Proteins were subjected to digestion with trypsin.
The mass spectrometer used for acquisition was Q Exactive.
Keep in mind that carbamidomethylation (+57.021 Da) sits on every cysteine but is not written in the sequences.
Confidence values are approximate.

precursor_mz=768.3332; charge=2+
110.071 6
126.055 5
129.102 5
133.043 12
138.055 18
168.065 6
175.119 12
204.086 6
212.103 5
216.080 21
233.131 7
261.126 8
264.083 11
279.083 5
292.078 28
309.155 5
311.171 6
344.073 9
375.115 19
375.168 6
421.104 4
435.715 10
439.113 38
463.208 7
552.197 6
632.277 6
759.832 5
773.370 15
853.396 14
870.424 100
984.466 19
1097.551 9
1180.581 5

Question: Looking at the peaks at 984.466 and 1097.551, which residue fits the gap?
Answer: Observed 113.085, residue mass 113.084, matched to leucine or isoleucine (L/I).

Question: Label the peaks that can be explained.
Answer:
870.424: y7
439.113: b3
292.078: b2
375.115: b3-CH4SO
984.466: y8
773.370: y6
853.396: y7-NH3
175.119: y1
133.043: a1
264.083: a2
435.715: y7++
1097.551: y9
261.126: int. M(ox)L
463.208: y3
233.131: int. M(ox)L-CO
375.168: int. M(ox)LN
311.171: int. PNV
552.197: b4
212.103: int. NP
1180.581: y10-CH4SO
309.155: int. NPP
279.083: int. MM(ox)
421.104: b3-H2O

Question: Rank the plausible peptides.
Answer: CMM(ox)LNPPNVCQR 0.98

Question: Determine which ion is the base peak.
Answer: The m/z 870.424 peak is y7, meaning the last 7 residues (PPNVCQR), charge 1+.

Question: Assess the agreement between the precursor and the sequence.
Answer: theoretical_mz=768.3329; error=+0.4 ppm.